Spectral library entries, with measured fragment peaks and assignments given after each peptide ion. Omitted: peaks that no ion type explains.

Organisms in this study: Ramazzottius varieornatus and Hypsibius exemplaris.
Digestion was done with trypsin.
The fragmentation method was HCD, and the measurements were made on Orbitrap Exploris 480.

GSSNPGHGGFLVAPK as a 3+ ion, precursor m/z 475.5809
155.080   42 PG internal
157.061   105 SS-H2O internal
169.097   43 AP internal
174.087   44 SN-CO internal
175.071   32 SS internal
184.072   57 SN-H2O internal
195.089   45 GH internal
202.081   145 SN internal
214.082   134 b3-H2O+
226.156   148 y2-H2O+
244.166   999 y2+
262.118   33 GGF internal
292.141   68 PGH internal
315.203   332 y3+
328.127   36 b4-H2O+
406.185   43 NPGH internal
414.272   140 y4+
463.267   304 y9++
491.775   128 y10++
527.355   43 y5+
540.304   862 y11++
553.252   50 PGHGGF internal
588.816   71 y12-NH3++
597.323   102 y12++
632.330   56 y13-NH3++
731.449   63 y7+
788.467   293 y8+
925.527   90 y9+
982.546   106 y10+
1079.596   47 y11+
Certainty: 99%

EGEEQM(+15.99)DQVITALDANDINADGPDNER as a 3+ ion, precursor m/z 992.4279
301.114   141 DAN internal
343.162   71 DQV internal
391.130   111 QM(+15.99)D internal
401.204   87 TALD internal
414.201   78 LDAN internal
416.141   146 DAND internal
418.203   199 y3+
630.280   324 y5+
665.283   73 y12++
687.304   999 y6+
802.330   447 y7+
873.372   300 y8+
945.321   119 b8-H2O+
963.331   134 b8+
969.412   92 y9-H2O+
970.387   99 y9-NH3+
987.414   723 y9+
1045.390   165 b9-NH3+
1062.419   226 b9+
1100.501   187 y10+
1175.485   133 b10+
1215.526   189 y11+
1216.535   197 y11+ isotope
1276.553   107 b11+
1312.559   137 y12-NH3+
1329.574   244 y12+
1400.605   112 y13+
1498.587   101 y14-NH3+
1515.640   244 y14+
1629.698   126 b15-NH3+
Certainty: 99%

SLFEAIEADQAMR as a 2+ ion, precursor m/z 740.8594
173.128   542 a2+
175.119   80 y1+
201.088   48 EA internal
201.123   372 b2+
249.124   170 FE-CO internal
277.119   412 FE internal
306.159   61 y2+
314.169   52 EAI internal
348.195   125 b3+
377.199   40 y3+
459.224   92 b4-H2O+
477.234   92 b4+
488.227   32 y4-NH3+
505.255   234 y4+
520.278   54 a5+
530.263   114 b5-H2O+
548.270   146 b5+
620.285   184 y5+
691.323   415 y6+
802.354   42 y7-H2O+
803.336   54 y7-NH3+
820.362   999 y7+
933.445   837 y8+
1004.483   896 y9+
1133.525   522 y10+
1280.599   266 y11+
Certainty: 99%

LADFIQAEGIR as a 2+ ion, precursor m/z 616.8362
157.134   588 a2+
175.118   235 y1+
185.129   412 b2+
242.149   175 IQ internal
300.156   593 b3+
334.142   156 ADF internal
345.225   175 y3+
545.304   416 y5+
656.336   227 y6-NH3+
673.363   999 y6+
786.443   920 y7+
933.523   470 y8+
1048.547   885 y9+
1119.576   394 y10+
Certainty: 99%